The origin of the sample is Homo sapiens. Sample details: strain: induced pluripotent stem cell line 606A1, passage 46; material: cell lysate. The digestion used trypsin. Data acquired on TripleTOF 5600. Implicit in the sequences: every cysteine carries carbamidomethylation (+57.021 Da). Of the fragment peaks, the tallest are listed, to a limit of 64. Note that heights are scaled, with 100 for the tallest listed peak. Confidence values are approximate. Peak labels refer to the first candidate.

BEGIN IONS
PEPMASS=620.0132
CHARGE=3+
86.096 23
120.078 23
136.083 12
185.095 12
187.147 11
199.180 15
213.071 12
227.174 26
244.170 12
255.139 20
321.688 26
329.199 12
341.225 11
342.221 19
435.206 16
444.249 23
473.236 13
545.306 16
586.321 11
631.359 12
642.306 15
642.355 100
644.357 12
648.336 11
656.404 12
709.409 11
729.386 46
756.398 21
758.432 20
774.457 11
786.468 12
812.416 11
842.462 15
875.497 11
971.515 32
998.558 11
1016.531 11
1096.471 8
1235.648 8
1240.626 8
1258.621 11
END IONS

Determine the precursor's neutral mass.
Taking the proton mass 1.00728 off the m/z and then multiplying by 3 gives 1857.018 Da.

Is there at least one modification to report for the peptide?
No, none.

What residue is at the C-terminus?
Arginine, i.e. R.

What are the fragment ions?
444.25 = y4+, 545.31 = y5+, 642.36 = y6+, 321.69 = y6++, 729.39 = y7+, 842.46 = y8+, 971.52 = y9+, 1258.62 = y12+, 227.17 = b2+, 786.47 = b7+, 1240.63 = y12-H2O+, 998.56 = b9-H2O+, 199.18 = a2+, 86.10 = Imm-L/I, 120.08 = Imm-F

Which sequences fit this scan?
* ILLLFGETELSPTATPR, 99%

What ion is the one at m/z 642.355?
Peak at m/z 642.355, assigned y6+: the last 6 residues (PTATPR), charge 1+.

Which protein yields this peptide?
NFATC2-interacting protein (NFATC2IP, Q8NCF5), residues 304 to 320.

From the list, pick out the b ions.
b2 and b7.

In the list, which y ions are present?
y4, y5, y6, y7, y8, y9 and y12.